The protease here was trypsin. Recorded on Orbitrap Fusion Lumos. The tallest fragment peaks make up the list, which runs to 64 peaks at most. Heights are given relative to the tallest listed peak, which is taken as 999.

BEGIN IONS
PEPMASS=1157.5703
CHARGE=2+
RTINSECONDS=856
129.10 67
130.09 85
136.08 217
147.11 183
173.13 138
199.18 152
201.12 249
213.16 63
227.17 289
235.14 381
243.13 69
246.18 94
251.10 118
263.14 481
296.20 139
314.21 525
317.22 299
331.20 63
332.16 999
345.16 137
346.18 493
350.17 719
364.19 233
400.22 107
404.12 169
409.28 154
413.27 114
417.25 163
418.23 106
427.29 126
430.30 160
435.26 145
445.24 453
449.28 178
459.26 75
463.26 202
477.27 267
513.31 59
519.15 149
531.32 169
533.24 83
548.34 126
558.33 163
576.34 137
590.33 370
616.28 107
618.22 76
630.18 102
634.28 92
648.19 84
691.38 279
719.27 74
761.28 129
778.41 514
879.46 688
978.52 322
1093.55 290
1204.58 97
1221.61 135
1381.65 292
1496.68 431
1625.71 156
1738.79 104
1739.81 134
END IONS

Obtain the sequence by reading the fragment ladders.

Precursor m/z = 1157.5703, charge = 2+, neutral mass = 2313.126 Da.

y series, C-terminal end first, starting from the mass of water plus a proton (19.018):
y1 147.11: +128.09 = K
y2 246.18: +99.07 = V
y3 317.22: +71.04 = A
y4 430.30: +113.08 = L/I
y5 590.33: +160.03 = C(+57.02)
y6 691.38: +101.05 = T
y7 778.41: +87.03 = S
y8 879.46: +101.05 = T
y9 978.52: +99.06 = V
y10 1093.55: +115.03 = D
y11 1221.61: +128.06 = Q
y12 1381.65: +160.04 = C(+57.02)
y13 1496.68: +115.03 = D
y14 1625.71: +129.03 = E
y15 1738.79: +113.08 = L/I
From the end of the y ladder to the whole peptide (MH+): 575.34 = an unassigned stretch

Starting from a proton (1.007), the b series reads from the N-terminus:
b2 263.14: +262.13 = a gap that may be V + Y (this step gives no order)
b3 350.17: +87.03 = S
b4 463.26: +113.09 = L/I
b5 576.34: +113.08 = L/I

Together the steps give [262.13 Da]SLLLEDC(cam)QDVTSTC(cam)LAVK, with each open stretch written as its mass. Mass does not tell L from I, so L stands for either.

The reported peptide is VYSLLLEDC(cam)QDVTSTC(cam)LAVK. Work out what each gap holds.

262.13 Da is VY, whose residues add up to 262.132.
Peptide mass: 2313.123 Da (calculated).

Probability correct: 99%
Assignments:
y1-H2O	129.10
y1-NH3	130.09
imm Y	136.08
y1	147.11
int(SL-CO)	173.13
int(LL-CO)	199.18
int(SL)	201.12
int(LL)	227.17
a2	235.14
int(LE)	243.13
y2	246.18
int(YS)	251.10
b2	263.14
int(SLL-H2O)	296.20
int(SLL)	314.21
y3	317.22
b3-H2O	332.16
int(C(cam)LA)	345.16
int(YSL-H2O)	346.18
b3	350.17
int(YSL)	364.19
int(DC(cam)Q)	404.12
y4-NH3	413.27
int(SLLL)	427.29
y4	430.30
a4	435.26
b4-H2O	445.24
b4	463.26
int(YSLL)	477.27
int(DC(cam)QD)	519.15
a5	548.34
b5-H2O	558.33
b5	576.34
y5	590.33
y6	691.38
y7	778.41
y8	879.46
y9	978.52
y10	1093.55
y11-NH3	1204.58
y11	1221.61
y12	1381.65
y13	1496.68
y14	1625.71
y15	1738.79